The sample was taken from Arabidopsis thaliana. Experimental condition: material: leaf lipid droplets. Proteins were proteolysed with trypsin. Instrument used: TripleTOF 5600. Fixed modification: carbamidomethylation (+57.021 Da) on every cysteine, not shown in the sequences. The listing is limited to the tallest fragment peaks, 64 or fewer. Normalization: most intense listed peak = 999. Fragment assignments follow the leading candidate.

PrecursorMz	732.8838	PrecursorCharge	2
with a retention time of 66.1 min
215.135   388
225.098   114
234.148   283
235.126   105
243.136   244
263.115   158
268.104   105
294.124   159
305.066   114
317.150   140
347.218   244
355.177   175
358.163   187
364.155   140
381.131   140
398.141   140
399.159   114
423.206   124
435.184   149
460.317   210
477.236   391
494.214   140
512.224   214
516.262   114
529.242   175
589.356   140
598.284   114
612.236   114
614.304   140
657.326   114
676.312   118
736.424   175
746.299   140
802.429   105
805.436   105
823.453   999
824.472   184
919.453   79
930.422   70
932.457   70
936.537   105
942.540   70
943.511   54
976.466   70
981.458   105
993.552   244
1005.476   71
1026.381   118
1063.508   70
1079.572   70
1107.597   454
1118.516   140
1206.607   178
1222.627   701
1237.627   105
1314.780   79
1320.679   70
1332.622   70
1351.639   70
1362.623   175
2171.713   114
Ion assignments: 823.453 -> y7+, 1222.627 -> y11+, 1107.597 -> y10+, 477.236 -> int ISFE, 215.135 -> a2+, 234.148 -> y2+, 243.136 -> b2+, 993.552 -> y9+, 460.317 -> y4+, 358.163 -> b3+, 736.424 -> y6+, 589.356 -> y5+, 1118.516 -> b10+, 936.537 -> y8+, 805.436 -> y7-H2O+
Top hit: LEDNGISFELISK [99%]
PTMs: none | Monoisotopic mass: 1463.7508 Da | Explained intensity: 46% | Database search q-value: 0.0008 | Measured neutral mass: 1463.753 Da | Residues whose order the peaks leave open: L1-E2, S12-K13